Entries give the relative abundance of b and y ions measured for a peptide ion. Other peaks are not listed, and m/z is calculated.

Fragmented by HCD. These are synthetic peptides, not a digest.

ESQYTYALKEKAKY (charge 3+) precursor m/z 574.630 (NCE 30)
182.081 7 y(1)
217.082 7 b(2)
310.176 13 y(2)
319.679 1 y(5)^2
345.140 2 b(3)
381.213 5 y(3)
383.727 7 y(6)^2
440.269 7 y(7)^2
475.787 20 y(8)^2
509.308 6 y(4)
557.319 47 y(9)^2
607.843 97 y(10)^2
638.351 9 y(5)
689.374 100 y(11)^2
753.404 18 y(12)^2
766.446 12 y(6)
770.904 7 b(13)^2
796.920 11 y(13)^2
879.530 9 y(7)
950.567 10 y(8)
1113.630 4 y(9)
1214.678 2 y(10)

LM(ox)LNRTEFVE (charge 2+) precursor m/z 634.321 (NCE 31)
148.060 77 y(1)
247.129 44 y(2)
261.127 26 b(2)
374.211 5 b(3)
394.197 4 y(3)
437.726 53 b(7)^2
488.254 5 b(4)
504.261 3 y(8)^2
511.260 45 b(8)^2
560.795 6 b(9)^2
644.355 6 b(5)
745.403 7 b(6)
780.389 4 y(6)
874.445 67 b(7)
894.432 14 y(7)
1007.516 64 y(8)
1021.514 100 b(8)
1120.582 21 b(9)
1154.551 7 y(9)

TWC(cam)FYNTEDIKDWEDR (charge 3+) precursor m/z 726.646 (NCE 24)
175.119 3 y(1)
288.134 37 b(2)
290.146 3 y(2)
419.188 4 y(3)
424.698 1 y(6)^2
448.165 6 b(3)
481.241 3 y(7)^2
605.268 5 y(4)
653.799 3 y(10)^2
710.821 8 y(11)^2
720.295 6 y(5)
792.352 20 y(12)^2
848.390 3 y(6)
865.886 33 y(13)^2
945.902 100 y(14)^2
961.474 2 y(7)
1038.941 1 y(15)^2
1076.501 1 y(8)
1205.543 2 y(9)

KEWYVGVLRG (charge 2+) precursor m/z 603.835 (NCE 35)
232.140 5 y(2)
258.145 19 b(2)
345.224 7 y(3)
444.224 14 b(3)
444.293 5 y(4)
475.266 1 y(8)^2
501.314 74 y(5)
566.319 1 b(9)^2
600.383 70 y(6)
607.287 7 b(4)
706.356 5 b(5)
763.446 73 y(7)
862.446 1 b(7)
949.525 100 y(8)
1078.568 54 y(9)

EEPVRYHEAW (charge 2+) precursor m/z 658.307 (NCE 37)
205.097 67 y(1)
259.092 28 b(2)
276.134 25 y(2)
356.145 2 b(3)
456.222 22 b(7)^2
520.743 22 b(8)^2
529.264 18 y(8)^2
542.236 7 y(4)
556.262 9 b(9)^2
611.315 23 b(5)
705.299 3 y(5)
774.378 19 b(6)
861.400 15 y(6)
911.437 34 b(7)
960.469 12 y(7)
1040.480 23 b(8)
1057.521 100 y(8)
1111.517 6 b(9)
1186.564 3 y(9)